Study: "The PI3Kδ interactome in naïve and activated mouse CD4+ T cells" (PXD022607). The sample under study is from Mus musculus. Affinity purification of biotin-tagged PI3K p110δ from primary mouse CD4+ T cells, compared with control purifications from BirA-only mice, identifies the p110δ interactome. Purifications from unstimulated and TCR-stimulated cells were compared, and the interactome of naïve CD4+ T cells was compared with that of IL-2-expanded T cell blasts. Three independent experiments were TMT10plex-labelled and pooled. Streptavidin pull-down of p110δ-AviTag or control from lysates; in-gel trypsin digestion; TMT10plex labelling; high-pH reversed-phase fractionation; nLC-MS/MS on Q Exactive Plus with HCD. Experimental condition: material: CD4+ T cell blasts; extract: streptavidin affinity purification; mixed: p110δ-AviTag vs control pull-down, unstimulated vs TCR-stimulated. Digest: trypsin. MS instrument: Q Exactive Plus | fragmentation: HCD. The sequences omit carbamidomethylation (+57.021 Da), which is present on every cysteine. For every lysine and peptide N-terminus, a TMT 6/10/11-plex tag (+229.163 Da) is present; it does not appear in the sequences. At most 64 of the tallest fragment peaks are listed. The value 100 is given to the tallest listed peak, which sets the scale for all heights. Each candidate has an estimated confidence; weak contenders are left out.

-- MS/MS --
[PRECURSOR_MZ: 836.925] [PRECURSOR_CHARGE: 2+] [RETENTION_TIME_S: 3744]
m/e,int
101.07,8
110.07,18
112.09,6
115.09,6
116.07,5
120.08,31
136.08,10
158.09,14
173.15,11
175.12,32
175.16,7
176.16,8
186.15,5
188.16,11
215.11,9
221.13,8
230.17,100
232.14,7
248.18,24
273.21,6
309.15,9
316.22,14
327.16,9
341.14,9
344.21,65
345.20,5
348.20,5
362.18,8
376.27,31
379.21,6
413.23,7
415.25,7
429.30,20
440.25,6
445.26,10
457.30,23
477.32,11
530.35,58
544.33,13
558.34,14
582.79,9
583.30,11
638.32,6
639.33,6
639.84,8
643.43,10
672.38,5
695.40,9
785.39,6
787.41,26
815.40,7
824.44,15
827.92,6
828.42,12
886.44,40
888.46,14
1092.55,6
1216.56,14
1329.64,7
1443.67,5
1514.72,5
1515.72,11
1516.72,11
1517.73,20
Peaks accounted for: {"imm. Q": 101.07, "imm. R-NH3": 112.09, "imm. F": 120.08, "y1-NH3": 158.09, "y1": 175.12, "y2-NH3": 215.11, "whole tag": 230.17, "y2": 232.14, "a1": 316.22, "b1": 344.21, "y3-NH3": 362.18, "y3": 379.21, "a2": 429.30, "b2": 457.30, "b3": 544.33, "y6": 638.32, "b4": 672.38, "y7": 785.39, "b5": 787.41, "precursor-H2O(2+)": 827.92, "precursor-NH3(2+)": 828.42, "y8": 886.44, "b6": 888.46, "b8": 1092.55, "y11": 1216.56, "y12": 1329.64}
Hits:
* NISQDTFGTTFGR - 0.99
Calculated monoisotopic mass: 1671.8419 Da | Explained intensity: 54% | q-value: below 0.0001 | Organism: Mus musculus | Observed mass: 1671.835 Da | Residues the ladder does not order: none